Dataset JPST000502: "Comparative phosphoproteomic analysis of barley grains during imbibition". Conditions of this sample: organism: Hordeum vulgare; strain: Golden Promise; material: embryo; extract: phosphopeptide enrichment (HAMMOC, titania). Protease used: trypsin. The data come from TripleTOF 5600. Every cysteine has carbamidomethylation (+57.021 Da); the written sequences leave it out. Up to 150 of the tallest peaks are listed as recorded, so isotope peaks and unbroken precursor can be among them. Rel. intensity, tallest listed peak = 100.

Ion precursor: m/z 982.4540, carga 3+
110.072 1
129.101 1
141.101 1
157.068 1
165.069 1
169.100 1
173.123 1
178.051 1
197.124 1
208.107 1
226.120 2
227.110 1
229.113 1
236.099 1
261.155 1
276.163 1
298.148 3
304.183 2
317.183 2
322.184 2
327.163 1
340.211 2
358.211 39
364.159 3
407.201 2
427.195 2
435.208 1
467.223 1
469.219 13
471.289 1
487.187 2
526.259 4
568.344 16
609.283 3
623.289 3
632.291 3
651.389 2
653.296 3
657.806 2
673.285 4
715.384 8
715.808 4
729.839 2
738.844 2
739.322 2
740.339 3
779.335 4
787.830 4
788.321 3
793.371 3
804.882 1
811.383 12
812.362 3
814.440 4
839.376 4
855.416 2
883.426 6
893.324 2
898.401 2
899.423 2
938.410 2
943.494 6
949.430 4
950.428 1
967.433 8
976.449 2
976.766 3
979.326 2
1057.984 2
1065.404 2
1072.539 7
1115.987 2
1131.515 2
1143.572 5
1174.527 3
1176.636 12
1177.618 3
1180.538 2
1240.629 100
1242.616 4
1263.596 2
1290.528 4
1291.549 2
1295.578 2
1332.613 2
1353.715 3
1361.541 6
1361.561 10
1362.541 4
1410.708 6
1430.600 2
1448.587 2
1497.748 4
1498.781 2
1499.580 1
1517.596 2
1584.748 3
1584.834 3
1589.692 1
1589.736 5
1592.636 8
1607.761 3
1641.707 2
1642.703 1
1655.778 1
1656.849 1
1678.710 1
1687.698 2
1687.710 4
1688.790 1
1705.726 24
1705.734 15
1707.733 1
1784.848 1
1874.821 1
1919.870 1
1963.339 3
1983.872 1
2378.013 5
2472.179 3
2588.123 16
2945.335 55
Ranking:
  HALM[Oxidation]PSSASS[Phospho]PQASSGLPAEEVM[Oxidation]PIPNK | 0.95
Modified residues: oxidation on M4, phosphorylation on S10 and oxidation on M23
Elemental formula: C121H198N33O46PS2
Theoretical neutral mass: 2944.3348 Da
Mass error: +1.8 ppm
Share of listed intensity explained: 71%
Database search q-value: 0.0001
Order taken from the database: H1-L3, P5-S6, P11-Q12, N27-K28
Assigned peaks:
  110.072 immonium H
  129.101 y1-H2O
  226.120 int(PQ)
  261.155 y2
  276.163 y5-NH3 2+
  322.184 b3
  327.163 b6 2+
  358.211 y3
  469.219 b4
  471.289 y4
  568.344 y5
  632.291 b13-H3PO4 2+
  653.296 b6
  673.285 int(PAEEVM[Oxidation])
  715.384 y6
  740.339 b7
  787.830 b16-H2O 2+
  788.321 b16-NH3 2+
  793.371 b8-H2O
  811.383 b8
  814.440 y7
  883.426 y17-H2O 2+
  898.401 b9
  943.494 y8
  967.433 b10-H3PO4
  976.449 prec-H2O 3+
  976.766 prec-NH3 3+
  1065.404 b10
  1072.539 y9
  1115.987 b22 2+
  1143.572 y10
  1240.629 y11
  1263.596 b13-H3PO4
  1290.528 b12
  1353.715 y12
  1361.561 b13
  1410.708 y13
  1430.600 b14-H2O
  1448.587 b14
  1497.748 y14
  1517.596 b15-H2O
  1592.636 b16
  1607.761 b17-H3PO4
  1687.710 b17-H2O
  1705.726 b17
  2378.013 b23
  2588.123 b25
  2945.335 prec